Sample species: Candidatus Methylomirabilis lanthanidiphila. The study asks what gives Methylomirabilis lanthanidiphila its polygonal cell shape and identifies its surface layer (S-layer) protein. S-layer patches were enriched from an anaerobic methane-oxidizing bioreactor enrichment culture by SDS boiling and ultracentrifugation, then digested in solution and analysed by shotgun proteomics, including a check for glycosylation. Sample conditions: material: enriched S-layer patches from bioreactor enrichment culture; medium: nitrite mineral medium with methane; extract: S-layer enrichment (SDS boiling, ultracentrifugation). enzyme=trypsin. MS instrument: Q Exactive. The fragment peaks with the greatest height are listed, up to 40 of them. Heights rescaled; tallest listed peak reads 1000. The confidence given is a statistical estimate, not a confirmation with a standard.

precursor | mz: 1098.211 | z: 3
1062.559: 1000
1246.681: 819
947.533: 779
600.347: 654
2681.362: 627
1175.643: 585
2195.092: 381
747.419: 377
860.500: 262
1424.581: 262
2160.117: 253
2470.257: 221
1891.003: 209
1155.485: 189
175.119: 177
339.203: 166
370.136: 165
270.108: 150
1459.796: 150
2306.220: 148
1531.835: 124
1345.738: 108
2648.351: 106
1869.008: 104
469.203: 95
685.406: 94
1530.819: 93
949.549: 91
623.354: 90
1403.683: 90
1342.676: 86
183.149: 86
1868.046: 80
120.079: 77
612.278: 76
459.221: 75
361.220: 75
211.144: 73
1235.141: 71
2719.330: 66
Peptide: SADGGVSATTTANPGDPLQANVAIDSLFPAASVR + a sodium ion in place of a proton (+21.982 Da) (site open) (confidence 90%)
Protein: IPTL-CTERM protein sorting domain-containing protein (MELA_00855, A0A564ZIL9)
Fragment assignments: 120.079: imm. F; 175.119: y1; 183.149: int(PL-28); 211.144: int(PL); 339.203: int(PLQ); 361.220: y3; 370.136: b5-18; 469.203: b6-18; 600.347: y6; 623.354: int(PLQANV); 747.419: y7; 860.500: y8; 947.533: y9; 1062.559: y10; 1175.643: y11; 1246.681: y12; 1345.738: y13; 1403.683: y28(2+); 1424.581: b16; 1459.796: y14; 1530.819: y15; 1531.835: y15 isotope; 1869.008: y18; 2160.117: y21; 2648.351: y26; 2719.330: y27